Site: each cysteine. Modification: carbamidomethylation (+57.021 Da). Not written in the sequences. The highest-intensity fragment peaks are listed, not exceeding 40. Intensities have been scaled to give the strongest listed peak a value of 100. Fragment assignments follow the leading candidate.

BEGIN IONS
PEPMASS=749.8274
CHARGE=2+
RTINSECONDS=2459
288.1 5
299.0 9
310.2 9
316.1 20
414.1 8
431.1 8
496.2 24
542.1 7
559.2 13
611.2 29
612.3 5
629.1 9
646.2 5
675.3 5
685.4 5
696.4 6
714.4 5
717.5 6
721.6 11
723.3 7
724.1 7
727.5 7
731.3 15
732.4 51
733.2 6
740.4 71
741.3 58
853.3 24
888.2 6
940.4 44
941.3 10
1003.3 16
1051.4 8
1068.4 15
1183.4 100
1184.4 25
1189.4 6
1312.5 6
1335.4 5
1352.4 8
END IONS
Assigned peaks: y_9 at 1183.4; y_5 at 740.4; y_7 at 940.4; y_4 at 611.2; y_9+i at 1184.4; y_6 at 853.3; y_3 at 496.2; b_2 at 316.1; b_8 at 1003.3; y_8 at 1068.4; a_6 at 731.3; b_4 at 559.2; y_7+i at 941.3; y_2 at 310.2; b_5-NH3 at 629.1; b_2-NH3 at 299.0; y_8-NH3 at 1051.4; b_3 at 431.1; b_3-NH3 at 414.1; b_10 at 1352.4; b_4-NH3 at 542.1; y_5-NH3 at 723.3; y_10 at 1312.5; b_9 at 1189.4; b_7 at 888.2; b_10-NH3 at 1335.4; y_4+i at 612.3; b_5 at 646.2; a_2 at 288.1
Best match: WEDQSIEDWYK
P(correct): 0.99
Modified residues: none
Chemical formula: C69H91N15O23
Bonds covered: 10 of 10
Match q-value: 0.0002
Measured neutral mass: 1497.640 Da

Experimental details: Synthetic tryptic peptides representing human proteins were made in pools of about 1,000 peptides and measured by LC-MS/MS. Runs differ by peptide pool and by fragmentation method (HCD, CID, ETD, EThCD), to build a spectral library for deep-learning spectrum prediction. The sample: run type: standard; material: synthetic tryptic peptide pool. MS2 spectra: CID, acquired on Orbitrap Fusion ETD. Fragment masses are of low resolution, good to about 0.5 m/z. The peptides are synthetic standards.